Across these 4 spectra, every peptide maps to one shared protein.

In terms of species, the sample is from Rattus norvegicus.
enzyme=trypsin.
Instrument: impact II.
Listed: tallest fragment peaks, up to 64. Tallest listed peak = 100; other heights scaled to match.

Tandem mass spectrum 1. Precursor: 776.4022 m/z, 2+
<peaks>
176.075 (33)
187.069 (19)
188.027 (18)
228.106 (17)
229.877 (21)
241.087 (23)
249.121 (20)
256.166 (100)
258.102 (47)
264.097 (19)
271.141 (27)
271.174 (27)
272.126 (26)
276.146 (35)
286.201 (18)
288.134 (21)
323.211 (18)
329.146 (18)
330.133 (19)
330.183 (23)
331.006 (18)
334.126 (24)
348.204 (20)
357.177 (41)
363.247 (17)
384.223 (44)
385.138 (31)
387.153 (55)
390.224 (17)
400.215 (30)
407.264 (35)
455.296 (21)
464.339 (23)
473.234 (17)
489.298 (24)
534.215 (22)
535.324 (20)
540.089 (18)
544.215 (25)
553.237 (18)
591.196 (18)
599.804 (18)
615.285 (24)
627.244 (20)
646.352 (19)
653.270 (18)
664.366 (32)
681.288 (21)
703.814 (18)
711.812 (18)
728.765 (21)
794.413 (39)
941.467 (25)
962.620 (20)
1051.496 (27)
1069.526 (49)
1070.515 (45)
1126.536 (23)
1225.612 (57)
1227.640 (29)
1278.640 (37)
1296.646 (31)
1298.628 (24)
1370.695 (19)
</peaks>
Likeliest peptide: LAAAGVEFEEQFLK 99%
Labelled peaks:
407.264 y3+
535.324 y4+
664.366 y5+
1069.526 y8+
1225.612 y10+
1296.646 y11+
256.166 b3+
384.223 b5+
646.352 y5-H2O+
1051.496 y8-H2O+
1278.640 y11-H2O+
271.141 AAAG internal
357.177 AGVE internal
387.153 EEQ internal

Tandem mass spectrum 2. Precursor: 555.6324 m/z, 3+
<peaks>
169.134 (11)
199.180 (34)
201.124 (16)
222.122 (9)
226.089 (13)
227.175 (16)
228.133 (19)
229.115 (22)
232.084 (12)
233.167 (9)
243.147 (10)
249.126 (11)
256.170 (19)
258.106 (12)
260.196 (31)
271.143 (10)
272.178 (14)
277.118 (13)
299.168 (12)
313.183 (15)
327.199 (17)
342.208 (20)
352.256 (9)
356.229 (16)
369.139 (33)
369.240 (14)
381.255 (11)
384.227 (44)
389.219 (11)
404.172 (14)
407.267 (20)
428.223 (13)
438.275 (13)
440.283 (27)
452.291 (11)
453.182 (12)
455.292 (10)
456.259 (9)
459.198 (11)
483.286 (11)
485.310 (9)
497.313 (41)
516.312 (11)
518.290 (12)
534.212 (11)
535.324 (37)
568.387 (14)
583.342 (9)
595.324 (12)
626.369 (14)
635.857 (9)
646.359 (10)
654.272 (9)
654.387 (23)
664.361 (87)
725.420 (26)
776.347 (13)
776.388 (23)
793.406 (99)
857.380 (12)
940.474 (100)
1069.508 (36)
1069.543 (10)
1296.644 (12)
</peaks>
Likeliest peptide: LLAAAGVEFEEQFLK 99%
Labelled peaks:
260.196 y2+
407.267 y3+
535.324 y4+
664.361 y5+
793.406 y6+
940.474 y7+
1069.508 y8+
1296.644 y11+
227.175 b2+
440.283 b5+
497.313 b6+
725.420 b8+
518.290 y4-NH3+
646.359 y5-H2O+
776.388 y6-NH3+
199.180 a2+
201.124 VE-CO internal
228.133 AGV internal
229.115 VE internal
258.106 EQ internal
277.118 EF internal
327.199 LAAA internal
389.219 QFL internal

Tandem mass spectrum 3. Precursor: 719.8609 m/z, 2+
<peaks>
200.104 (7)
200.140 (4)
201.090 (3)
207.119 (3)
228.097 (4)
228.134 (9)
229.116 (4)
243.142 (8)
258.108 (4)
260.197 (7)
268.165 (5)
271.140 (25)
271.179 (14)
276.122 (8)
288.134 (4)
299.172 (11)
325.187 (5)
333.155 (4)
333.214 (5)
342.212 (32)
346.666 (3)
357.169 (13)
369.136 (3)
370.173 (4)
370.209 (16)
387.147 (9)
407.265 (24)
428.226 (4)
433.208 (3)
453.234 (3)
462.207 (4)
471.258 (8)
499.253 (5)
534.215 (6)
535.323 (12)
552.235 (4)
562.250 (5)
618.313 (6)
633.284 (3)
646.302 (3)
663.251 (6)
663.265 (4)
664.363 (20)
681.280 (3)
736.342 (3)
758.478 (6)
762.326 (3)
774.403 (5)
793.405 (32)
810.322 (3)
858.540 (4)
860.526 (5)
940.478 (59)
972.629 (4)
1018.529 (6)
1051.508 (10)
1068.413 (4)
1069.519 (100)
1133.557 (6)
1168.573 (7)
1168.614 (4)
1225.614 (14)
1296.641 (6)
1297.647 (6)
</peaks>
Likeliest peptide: AAAGVEFEEQFLK 99%
Labelled peaks:
260.197 y2+
407.265 y3+
535.323 y4+
664.363 y5+
793.405 y6+
940.478 y7+
1069.519 y8+
1168.573 y9+
1225.614 y10+
1296.641 y11+
271.140 b4+
370.209 b5+
499.253 b6+
1051.508 y8-H2O+
342.212 a5+
471.258 a6+
200.104 AAG internal
228.134 AGV internal
229.116 VE internal
258.108 EQ internal
299.172 AAGV internal
433.208 GVEF internal
1297.647 y11+ isotope

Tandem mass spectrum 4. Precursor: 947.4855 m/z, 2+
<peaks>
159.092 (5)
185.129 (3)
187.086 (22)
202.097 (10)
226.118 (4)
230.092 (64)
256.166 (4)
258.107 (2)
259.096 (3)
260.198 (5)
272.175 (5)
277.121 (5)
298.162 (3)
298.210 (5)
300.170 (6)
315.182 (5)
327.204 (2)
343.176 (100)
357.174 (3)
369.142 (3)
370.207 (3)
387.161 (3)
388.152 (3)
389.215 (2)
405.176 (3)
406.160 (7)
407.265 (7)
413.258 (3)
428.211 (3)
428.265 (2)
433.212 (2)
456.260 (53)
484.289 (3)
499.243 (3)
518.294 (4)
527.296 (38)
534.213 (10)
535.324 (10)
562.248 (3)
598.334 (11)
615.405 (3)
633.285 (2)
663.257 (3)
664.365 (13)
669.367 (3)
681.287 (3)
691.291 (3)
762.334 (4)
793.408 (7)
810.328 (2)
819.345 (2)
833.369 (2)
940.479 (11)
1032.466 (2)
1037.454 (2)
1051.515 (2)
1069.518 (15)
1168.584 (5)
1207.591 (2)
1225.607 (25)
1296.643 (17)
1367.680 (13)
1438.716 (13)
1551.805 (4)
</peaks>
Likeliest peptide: (+43.01)-WLLAAAGVEFEEQFLK 90%
Labelled peaks:
260.198 y2+
407.265 y3+
535.324 y4+
664.365 y5+
793.408 y6+
940.479 y7+
1069.518 y8+
1168.584 y9+
1225.607 y10+
1296.643 y11+
1367.680 y12+
1438.716 y13+
1551.805 y14+
230.092 b1+
343.176 b2+
456.260 b3+
527.296 b4+
598.334 b5+
669.367 b6+
518.294 y4-NH3+
1051.515 y8-H2O+
1207.591 y10-H2O+
202.097 a1+
315.182 a2+
428.265 a3+
185.129 LA internal
256.166 LAA internal
258.107 EQ internal
298.210 LLA internal
327.204 LAAA internal
357.174 AGVE internal
388.152 EFE-H2O internal
389.215 QFL internal
405.176 EQF internal
406.160 EFE internal
159.092 immonium W

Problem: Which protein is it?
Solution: Glutathione S-transferase alpha-3 (Gsta3, P04904).

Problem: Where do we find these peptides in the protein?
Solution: WLLAAAGVEFEEQFLK (21-36), LLAAAGVEFEEQFLK (22-36), LAAAGVEFEEQFLK (23-36), AAAGVEFEEQFLK (24-36).

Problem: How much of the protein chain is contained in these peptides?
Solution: 16/221 residues (7%).